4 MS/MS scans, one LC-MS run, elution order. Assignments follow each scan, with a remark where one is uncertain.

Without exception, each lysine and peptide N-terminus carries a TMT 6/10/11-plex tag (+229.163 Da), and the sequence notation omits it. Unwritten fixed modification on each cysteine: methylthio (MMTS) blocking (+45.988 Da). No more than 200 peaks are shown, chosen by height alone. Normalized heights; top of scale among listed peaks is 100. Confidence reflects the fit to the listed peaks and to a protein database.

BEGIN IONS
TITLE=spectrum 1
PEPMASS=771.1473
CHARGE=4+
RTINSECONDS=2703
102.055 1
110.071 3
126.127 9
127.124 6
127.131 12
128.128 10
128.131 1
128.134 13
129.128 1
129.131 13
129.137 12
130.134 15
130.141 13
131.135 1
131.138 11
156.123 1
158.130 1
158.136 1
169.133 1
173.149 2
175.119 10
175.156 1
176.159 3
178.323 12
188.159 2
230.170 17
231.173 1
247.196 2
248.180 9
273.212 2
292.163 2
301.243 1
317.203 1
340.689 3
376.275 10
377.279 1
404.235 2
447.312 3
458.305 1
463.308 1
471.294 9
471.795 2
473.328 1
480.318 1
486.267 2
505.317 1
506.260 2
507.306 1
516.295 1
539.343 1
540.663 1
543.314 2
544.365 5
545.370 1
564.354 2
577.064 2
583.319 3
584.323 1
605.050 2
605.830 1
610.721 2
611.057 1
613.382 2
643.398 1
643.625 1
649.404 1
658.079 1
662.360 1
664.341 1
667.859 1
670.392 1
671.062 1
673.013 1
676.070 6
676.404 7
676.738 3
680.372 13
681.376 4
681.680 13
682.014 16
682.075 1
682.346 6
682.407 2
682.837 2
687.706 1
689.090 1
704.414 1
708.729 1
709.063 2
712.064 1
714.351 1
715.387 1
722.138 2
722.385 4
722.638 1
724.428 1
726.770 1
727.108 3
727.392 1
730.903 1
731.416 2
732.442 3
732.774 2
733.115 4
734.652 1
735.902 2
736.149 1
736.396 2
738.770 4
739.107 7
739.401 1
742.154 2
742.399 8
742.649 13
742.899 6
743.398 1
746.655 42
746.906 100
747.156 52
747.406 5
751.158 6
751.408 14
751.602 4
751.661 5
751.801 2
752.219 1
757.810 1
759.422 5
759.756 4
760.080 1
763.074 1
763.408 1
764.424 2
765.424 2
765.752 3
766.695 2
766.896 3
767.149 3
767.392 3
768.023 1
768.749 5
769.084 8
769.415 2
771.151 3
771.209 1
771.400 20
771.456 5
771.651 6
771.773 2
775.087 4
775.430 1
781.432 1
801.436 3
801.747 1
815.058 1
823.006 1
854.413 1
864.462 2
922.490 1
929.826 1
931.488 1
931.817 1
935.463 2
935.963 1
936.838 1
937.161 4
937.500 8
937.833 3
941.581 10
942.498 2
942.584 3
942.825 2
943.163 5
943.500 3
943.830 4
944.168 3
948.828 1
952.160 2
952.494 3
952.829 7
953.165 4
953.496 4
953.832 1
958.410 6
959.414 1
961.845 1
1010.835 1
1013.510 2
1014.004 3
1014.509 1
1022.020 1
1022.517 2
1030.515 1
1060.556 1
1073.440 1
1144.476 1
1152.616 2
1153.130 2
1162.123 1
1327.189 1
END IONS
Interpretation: SSPKT[+79.9663]PPRRPVPVADCEPPPVDR
Confidence: more likely than not
Lower-ranked matches: SS[+79.9663]PKTPPRRPVPVADCEPPPVDR - less likely
Protein match: GRB2-associated-binding protein 1 (Gab1, Q9QYY0) | Location: 500-522 | Neutral mass: 3080.560 Da
Fragment ions (best match):
102.055,E immonium
126.127,tag reporter
127.124,tag reporter
127.131,tag reporter
128.128,tag reporter
128.131,tag reporter
128.134,tag reporter
129.128,tag reporter
129.131,tag reporter
129.137,tag reporter
130.134,tag reporter
130.141,tag reporter
131.135,tag reporter
131.138,tag reporter
175.119,y1
230.170,tag ion
231.173,tag ion M+1
292.163,y5²⁺
317.203,b1
340.689,y6²⁺
404.235,b2
471.294,b5-H3PO4²⁺
471.795,b5-H3PO4²⁺ M+1
486.267,y4
506.260,int. PPPVD
583.319,y5
584.323,y5 M+1
662.360,y6-H2O
670.392,b14³⁺
680.372,y6
681.376,y6 M+1
681.680,y18³⁺
682.014,y18³⁺ M+1
682.346,y18³⁺ M+2
708.729,b15³⁺
709.063,b15³⁺ M+1
746.655,precursor-H3PO4⁴⁺
746.906,precursor-H3PO4⁴⁺ M+1
747.156,precursor-H3PO4⁴⁺ M+2
747.406,precursor-H3PO4⁴⁺ M+3
764.424,b9-H2O²⁺
766.896,precursor-NH3⁴⁺
767.149,precursor-NH3⁴⁺ M+1
771.151,precursor⁴⁺
931.488,b21³⁺
931.817,b21³⁺ M+1
941.581,b5-H3PO4
942.584,b5-H3PO4 M+1
958.410,y8
959.414,y8 M+1
1013.510,y18-NH3²⁺
1014.004,y18-NH3²⁺ M+1
1014.509,y18-NH3²⁺ M+2
1022.020,y18²⁺
1022.517,y18²⁺ M+1
1073.440,y9
1144.476,y10
1152.616,b17-H3PO4²⁺

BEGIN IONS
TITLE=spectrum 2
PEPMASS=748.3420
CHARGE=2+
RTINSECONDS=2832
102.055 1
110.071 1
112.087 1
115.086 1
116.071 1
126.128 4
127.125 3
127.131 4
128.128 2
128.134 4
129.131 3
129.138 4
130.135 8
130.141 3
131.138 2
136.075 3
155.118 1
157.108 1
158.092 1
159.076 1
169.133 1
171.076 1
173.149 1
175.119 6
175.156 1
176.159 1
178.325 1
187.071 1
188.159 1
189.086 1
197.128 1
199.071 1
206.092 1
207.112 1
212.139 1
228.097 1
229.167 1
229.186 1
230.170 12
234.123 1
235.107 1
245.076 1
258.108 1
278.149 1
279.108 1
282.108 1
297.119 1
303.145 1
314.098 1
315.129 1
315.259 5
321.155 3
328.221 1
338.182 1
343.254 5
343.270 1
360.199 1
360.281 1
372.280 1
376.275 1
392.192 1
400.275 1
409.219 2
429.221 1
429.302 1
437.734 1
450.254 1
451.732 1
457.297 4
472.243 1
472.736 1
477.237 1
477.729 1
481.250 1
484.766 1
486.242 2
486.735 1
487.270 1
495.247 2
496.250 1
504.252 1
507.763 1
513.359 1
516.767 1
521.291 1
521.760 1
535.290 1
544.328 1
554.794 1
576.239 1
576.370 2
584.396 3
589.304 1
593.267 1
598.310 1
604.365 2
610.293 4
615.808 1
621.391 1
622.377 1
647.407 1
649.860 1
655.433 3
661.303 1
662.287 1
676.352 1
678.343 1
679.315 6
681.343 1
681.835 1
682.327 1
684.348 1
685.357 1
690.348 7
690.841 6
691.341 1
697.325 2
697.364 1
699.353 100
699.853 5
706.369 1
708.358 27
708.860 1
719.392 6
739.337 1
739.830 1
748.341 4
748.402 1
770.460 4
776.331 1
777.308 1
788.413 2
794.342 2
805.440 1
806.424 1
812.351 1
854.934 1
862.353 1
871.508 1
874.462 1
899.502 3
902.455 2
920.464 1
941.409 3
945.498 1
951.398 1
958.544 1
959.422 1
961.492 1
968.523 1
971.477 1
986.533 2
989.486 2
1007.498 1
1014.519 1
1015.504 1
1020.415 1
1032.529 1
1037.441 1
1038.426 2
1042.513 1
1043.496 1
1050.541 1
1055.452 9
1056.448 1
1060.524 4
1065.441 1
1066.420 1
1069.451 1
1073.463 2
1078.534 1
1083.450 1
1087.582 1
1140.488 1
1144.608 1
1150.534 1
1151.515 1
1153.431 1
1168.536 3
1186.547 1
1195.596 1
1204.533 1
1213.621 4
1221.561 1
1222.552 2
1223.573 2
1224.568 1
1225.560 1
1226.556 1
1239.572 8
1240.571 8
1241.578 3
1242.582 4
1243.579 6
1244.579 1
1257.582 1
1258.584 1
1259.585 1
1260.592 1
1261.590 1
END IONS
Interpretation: INFDS[+79.9663]NSAYR
Confidence: almost certain
PTMs: phosphorylation on S5 | Protein match: Succinate--CoA ligase [ADP-forming] subunit beta, mitochondrial (Sucla2, Q9Z2I9) | Location: 275-284 | Neutral mass: 1494.669 Da
Fragment ions:
112.087,R-NH3 immonium
126.128,tag reporter
127.125,tag reporter
127.131,tag reporter
128.128,tag reporter
128.134,tag reporter
129.131,tag reporter
129.138,tag reporter
130.135,tag reporter
130.141,tag reporter
131.138,tag reporter
136.075,Y immonium
157.108,y1-H2O
158.092,y1-NH3
159.076,int. SA
175.119,y1
207.112,int. AY-CO
230.170,tag ion
235.107,int. AY
315.259,a1
321.155,y2-NH3
338.182,y2
343.254,b1
392.192,y3-NH3
409.219,y3
429.302,a2
457.297,b2
576.370,a3
593.267,y5-NH3
604.365,b3
610.293,y5
679.315,y6-H3PO4
699.353,precursor-H3PO4²⁺
699.853,precursor-H3PO4²⁺ M+1
719.392,b4
739.337,precursor-H2O²⁺
739.830,precursor-NH3²⁺
748.341,precursor²⁺
788.413,b5-H3PO4
794.342,y7-H3PO4
902.455,b6-H3PO4
941.409,y8-H3PO4
989.486,b7-H3PO4
1055.452,y9-H3PO4
1056.448,y9-H3PO4 M+1
1060.524,b8-H3PO4
1069.451,b7-H2O
1140.488,b8-H2O
1153.431,y9

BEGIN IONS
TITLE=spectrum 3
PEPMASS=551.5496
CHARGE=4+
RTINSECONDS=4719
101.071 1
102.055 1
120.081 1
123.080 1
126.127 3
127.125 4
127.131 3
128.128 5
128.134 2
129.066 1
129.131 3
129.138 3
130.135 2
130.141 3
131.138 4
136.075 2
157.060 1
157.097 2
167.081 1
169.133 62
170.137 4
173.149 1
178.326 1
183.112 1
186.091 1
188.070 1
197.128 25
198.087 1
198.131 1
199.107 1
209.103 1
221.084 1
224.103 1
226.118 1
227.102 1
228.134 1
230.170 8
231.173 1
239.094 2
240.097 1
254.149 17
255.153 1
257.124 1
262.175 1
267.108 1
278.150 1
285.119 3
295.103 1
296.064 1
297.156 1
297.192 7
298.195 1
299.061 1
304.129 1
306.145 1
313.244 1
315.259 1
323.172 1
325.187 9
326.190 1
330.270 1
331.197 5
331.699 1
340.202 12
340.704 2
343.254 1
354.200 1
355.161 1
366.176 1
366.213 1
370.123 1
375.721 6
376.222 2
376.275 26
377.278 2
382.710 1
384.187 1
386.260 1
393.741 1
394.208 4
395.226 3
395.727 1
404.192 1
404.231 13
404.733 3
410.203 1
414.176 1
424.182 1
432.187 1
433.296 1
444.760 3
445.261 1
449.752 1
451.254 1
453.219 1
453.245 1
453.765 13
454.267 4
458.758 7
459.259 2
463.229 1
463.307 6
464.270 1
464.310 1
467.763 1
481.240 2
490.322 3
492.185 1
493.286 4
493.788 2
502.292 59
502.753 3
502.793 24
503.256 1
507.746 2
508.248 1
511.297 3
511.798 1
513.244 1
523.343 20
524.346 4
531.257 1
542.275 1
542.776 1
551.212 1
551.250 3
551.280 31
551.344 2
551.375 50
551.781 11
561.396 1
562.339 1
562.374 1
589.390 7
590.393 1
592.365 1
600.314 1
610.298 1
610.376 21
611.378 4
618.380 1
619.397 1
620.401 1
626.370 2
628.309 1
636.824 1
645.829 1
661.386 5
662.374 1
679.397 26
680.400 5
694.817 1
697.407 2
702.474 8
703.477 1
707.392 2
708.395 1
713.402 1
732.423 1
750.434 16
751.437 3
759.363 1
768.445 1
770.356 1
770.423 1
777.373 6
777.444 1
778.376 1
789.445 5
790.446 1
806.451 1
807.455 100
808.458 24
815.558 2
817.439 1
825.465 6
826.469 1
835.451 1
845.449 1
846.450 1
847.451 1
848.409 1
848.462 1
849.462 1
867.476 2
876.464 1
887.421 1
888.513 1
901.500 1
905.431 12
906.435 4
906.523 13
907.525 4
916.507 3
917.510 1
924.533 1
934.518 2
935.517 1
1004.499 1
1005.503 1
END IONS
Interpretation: LFVLLPEQS[+79.9663]PGSYSK
Confidence: highly likely
PTMs: phosphorylation on S9 | Protein match: Ubiquitin carboxyl-terminal hydrolase 47 (Usp47, Q8BY87) | Location: 824-838 | Neutral mass: 2202.169 Da
Fragment ions:
101.071,Q immonium
102.055,E immonium
120.081,F immonium
126.127,tag reporter
127.125,tag reporter
127.131,tag reporter
128.128,tag reporter
128.134,tag reporter
129.131,tag reporter
129.138,tag reporter
130.135,tag reporter
130.141,tag reporter
131.138,tag reporter
136.075,Y immonium
230.170,tag ion
231.173,tag ion M+1
315.259,a1
343.254,b1
376.275,y1
377.278,y1 M+1
463.307,y2
464.310,y2 M+1
490.322,b2
561.396,a3
589.390,b3
590.393,b3 M+1
626.370,y3
645.829,y10-H3PO4²⁺
694.817,y10²⁺
702.474,b4
703.477,b4 M+1
713.402,y4
770.423,y5
815.558,b5
867.476,y6

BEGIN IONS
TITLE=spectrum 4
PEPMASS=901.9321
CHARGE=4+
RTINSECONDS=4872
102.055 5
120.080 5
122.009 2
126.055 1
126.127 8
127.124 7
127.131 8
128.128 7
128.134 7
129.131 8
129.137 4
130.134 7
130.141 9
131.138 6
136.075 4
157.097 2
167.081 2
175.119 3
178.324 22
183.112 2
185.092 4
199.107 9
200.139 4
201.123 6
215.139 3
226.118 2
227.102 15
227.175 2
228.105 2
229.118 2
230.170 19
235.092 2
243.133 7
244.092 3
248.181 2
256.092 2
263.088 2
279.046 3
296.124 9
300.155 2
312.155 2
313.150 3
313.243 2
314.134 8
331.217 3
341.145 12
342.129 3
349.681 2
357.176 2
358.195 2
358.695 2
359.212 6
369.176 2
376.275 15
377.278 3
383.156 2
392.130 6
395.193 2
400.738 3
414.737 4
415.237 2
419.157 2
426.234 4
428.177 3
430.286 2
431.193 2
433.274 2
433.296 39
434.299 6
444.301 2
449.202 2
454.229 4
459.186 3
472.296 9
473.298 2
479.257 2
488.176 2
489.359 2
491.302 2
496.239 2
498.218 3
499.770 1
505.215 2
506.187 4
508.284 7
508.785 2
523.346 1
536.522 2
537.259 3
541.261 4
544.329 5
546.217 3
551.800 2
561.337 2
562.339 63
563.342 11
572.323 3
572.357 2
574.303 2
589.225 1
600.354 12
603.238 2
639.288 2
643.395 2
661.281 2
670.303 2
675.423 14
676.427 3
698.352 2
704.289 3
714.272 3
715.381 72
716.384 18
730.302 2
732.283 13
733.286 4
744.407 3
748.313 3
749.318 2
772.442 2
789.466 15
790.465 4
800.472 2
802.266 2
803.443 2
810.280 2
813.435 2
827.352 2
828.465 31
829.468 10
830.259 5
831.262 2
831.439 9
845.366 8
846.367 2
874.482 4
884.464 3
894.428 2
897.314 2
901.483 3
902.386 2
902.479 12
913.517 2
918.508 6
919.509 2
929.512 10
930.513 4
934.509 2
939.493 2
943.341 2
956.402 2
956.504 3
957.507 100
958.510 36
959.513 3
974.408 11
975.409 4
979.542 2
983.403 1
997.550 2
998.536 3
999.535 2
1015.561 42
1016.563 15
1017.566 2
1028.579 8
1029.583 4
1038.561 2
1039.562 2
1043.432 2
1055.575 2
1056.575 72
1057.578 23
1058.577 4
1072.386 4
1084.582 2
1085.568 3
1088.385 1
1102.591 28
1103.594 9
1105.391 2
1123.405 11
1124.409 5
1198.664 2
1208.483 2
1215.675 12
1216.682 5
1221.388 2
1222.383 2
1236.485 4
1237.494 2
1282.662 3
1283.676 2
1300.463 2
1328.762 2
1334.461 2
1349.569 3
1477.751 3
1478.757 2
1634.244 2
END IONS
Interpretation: ELQDIEVPES[+79.9663]YSGELECIISPENIEGK
Confidence: about even
Lower-ranked matches: ELQDIEVPESYS[+79.9663]GELECIISPENIEGK - less likely; ELQDIEVPESY[+79.9663]SGELECIISPENIEGK - less likely
Protein match: Titin (Ttn, A2ASS6) | Location: 2278-2304 | Neutral mass: 3603.699 Da
Fragment ions (best match):
102.055,E immonium
126.127,tag reporter
127.124,tag reporter
127.131,tag reporter
128.128,tag reporter
128.134,tag reporter
129.131,tag reporter
129.137,tag reporter
130.134,tag reporter
130.141,tag reporter
131.138,tag reporter
136.075,Y immonium
157.097,int. SP-CO
167.081,int. SP-H2O
183.112,int. IS-H2O
185.092,int. SP
199.107,int. PE-CO
201.123,int. IS
215.139,int. IE-CO
227.102,int. PE
227.175,int. II
228.105,int. PE M+1
229.118,int. DI
230.170,tag ion
235.092,int. CI-CO
243.133,int. IE
244.092,int. QD
263.088,int. CI
279.046,int. EC
296.124,int. SPE-H2O
300.155,int. GEL
314.134,int. SPE
331.217,a1
341.145,int. PEN
357.176,int. LQD
359.212,b1
376.275,y1
377.278,y1 M+1
392.130,int. LEC
428.177,int. SPEN
433.296,y2
434.299,y2 M+1
444.301,a2
454.229,int. PENI
472.296,b2
473.298,b2 M+1
499.770,y7-NH3²⁺
505.215,int. LECI
508.284,y7²⁺
508.785,y7²⁺ M+1
544.329,y3-H2O
551.800,y8²⁺
562.339,y3
563.342,y3 M+1
572.357,a3
600.354,b3
675.423,y4
676.427,y4 M+1
698.352,b4-NH3
715.381,b4
716.384,b4 M+1
772.442,y5-NH3
789.466,y5
790.465,y5 M+1
800.472,a5
828.465,b5
829.468,b5 M+1
918.508,y6
919.509,y6 M+1
929.512,a6
930.513,a6 M+1
939.493,b6-H2O
957.507,b6
958.510,b6 M+1
959.513,b6 M+2
997.550,y7-H2O
998.536,y7-NH3
999.535,y7-NH3 M+1
1015.561,y7
1016.563,y7 M+1
1017.566,y7 M+2
1028.579,a7
1029.583,a7 M+1
1038.561,b7-H2O
1039.562,b7-H2O M+1
1056.575,b7
1057.578,b7 M+1
1058.577,b7 M+2
1084.582,y8-H2O
1085.568,y8-NH3
1102.591,y8
1103.594,y8 M+1
1215.675,y9
1216.682,y9 M+1
1282.662,b9
1283.676,b9 M+1
1328.762,y10
1477.751,y11
1478.757,y11 M+1

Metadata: Species of origin: Mus musculus. The sample: strain: C57BL/6J; material: quadriceps muscle; extract: TiO2 phosphopeptide enrichment (acetyl-lysine flow-through); sex: female; mixed groups: young, aged, aged + Corylin, pooled reference. Digest: trypsin. The mass spectrometer was Orbitrap Fusion Lumos.